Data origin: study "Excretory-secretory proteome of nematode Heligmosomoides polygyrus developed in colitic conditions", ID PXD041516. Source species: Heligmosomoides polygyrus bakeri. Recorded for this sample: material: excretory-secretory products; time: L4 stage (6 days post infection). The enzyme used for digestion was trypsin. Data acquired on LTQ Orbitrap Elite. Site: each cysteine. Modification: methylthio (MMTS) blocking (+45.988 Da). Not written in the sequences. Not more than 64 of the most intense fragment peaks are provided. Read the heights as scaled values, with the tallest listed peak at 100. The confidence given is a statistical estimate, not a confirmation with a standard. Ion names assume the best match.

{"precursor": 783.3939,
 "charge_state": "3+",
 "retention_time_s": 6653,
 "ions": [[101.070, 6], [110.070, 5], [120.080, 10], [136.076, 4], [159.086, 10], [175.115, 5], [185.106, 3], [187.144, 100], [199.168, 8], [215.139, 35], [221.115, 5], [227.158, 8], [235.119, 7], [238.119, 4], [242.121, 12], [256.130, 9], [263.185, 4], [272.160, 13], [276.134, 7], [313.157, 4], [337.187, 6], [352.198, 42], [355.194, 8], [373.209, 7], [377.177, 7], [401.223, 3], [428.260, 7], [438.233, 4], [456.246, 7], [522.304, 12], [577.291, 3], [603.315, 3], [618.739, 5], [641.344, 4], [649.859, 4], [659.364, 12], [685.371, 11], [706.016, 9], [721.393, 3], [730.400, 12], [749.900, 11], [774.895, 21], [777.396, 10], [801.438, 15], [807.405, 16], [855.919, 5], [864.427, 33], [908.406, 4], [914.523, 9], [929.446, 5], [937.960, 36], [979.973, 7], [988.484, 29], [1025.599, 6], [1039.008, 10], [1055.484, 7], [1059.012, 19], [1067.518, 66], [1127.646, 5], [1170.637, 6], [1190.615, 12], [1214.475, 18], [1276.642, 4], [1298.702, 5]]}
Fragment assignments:
m/z 352.20: y3 +PHV
m/z 522.30: y5 +GL
m/z 659.36: y6 +H
m/z 730.40: y7 +A
m/z 801.44: y8 +A
m/z 401.22: y8 2+
m/z 914.52: y9 +L
m/z 1170.64: y11 +QQ
m/z 1298.70: y12 +Q
m/z 685.37: y13 2+ +A
m/z 807.41: y15 2+ +DE
m/z 864.43: y16 2+ +N
m/z 937.96: y17 2+ +F
m/z 988.48: y18 2+ +T
m/z 1039.01: y19 2+ +T
m/z 1067.52: y20 2+ +G
m/z 215.14: b2 +TL
m/z 272.16: b3 +G
m/z 373.21: b4 +T
m/z 641.34: y12-NH3 2+
m/z 855.92: y16-NH3 2+
m/z 929.45: y17-NH3 2+
m/z 979.97: y18-NH3 2+
m/z 1059.01: y20-NH3 2+
m/z 355.19: b4-H2O
m/z 456.25: b5-H2O
m/z 603.32: b6-H2O
m/z 187.14: a2
m/z 777.40: prec-H2O 3+
m/z 235.12: PH internal
m/z 101.07: immonium Q
m/z 110.07: immonium H
m/z 120.08: immonium F
Possible identities: {"TLGTTFNDEAQQQLAAHGLPHV": "very strong"}
Mods: none
Formula: C102H158N30O34
Explained intensity: 72%
Cleavage: one end was not made by the enzyme
Order not shown by the fragments: T1-L2, D8-E9, G18-L19, P20-V22